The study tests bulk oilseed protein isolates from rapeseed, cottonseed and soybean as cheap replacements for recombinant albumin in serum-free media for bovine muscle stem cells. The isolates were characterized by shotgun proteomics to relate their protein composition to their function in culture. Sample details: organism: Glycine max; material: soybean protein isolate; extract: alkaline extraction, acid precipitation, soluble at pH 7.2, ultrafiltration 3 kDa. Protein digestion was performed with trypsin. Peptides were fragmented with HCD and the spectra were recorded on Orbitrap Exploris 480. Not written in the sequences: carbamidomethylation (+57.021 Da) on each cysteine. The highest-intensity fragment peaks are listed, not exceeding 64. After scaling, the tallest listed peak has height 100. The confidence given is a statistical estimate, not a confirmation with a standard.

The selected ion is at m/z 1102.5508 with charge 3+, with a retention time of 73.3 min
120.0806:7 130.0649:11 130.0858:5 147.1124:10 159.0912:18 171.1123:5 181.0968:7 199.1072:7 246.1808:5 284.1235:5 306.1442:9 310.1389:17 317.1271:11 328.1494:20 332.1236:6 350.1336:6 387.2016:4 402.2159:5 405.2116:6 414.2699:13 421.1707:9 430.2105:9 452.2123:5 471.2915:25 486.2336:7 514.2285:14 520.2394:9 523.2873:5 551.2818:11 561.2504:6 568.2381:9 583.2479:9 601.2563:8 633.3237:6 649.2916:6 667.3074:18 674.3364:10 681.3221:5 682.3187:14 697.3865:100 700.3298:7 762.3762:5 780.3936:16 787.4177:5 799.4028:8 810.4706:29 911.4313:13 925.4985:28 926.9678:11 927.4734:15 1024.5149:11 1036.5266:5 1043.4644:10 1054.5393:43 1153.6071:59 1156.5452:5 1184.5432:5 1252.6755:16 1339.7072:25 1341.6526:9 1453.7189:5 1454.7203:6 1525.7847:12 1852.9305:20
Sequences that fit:
1. FDSFAVIMLCVGIPTEWSVVEDLPEGPAVK: secure, 99%
Mods: only the fixed ones; Formula: C152H233N33O45S2; Calculated mass: 3304.6400 Da; Precursor error: -2.8 ppm; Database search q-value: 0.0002; Neutral mass: 3304.631 Da; Order taken from the database: F1-S3, F4-A5, V11-I13, P14-E16, P24-E25, P27-A28
Marked peaks: immonium F = 120.08, y_1-NH3 = 130.09, y_1 = 147.11, immonium W = 159.09, int(AV) = 171.11, int(PT-H2O) = 181.10, int(PT) = 199.11, y_2 = 246.18, int(PEG) = 284.12, int(SFA) = 306.14, int(PTE-H2O) = 310.14, int(CVG) = 317.13, int(PTE) = 328.15, b_3-H2O = 332.12, b_3 = 350.13, int(SFAV) = 405.21, y_4 = 414.27, int(DSFA) = 421.17, int(LCVG) = 430.21, int(PEGPA) = 452.21, y_5 = 471.29, int(PTEW) = 514.23, int(PEGPAV) = 551.28, b_5 = 568.24, int(PTEWS) = 601.26, b_6-H2O = 649.29, b_6 = 667.31, y_7 = 697.39, int(PTEWSV) = 700.33, b_7-H2O = 762.38, b_7 = 780.39, y_8 = 810.47, b_8 = 911.43, y_9 = 925.50, y_17 2+ = 926.97, y_17 2+ isotope = 927.47, b_9 = 1024.51, y_10-H2O = 1036.53, y_10 = 1054.54, y_11 = 1153.61, a_10 = 1156.55, b_10 = 1184.54, y_12 = 1252.68, y_13 = 1339.71, b_13 = 1453.72, b_13 isotope = 1454.72, y_14 = 1525.78, y_17 = 1852.93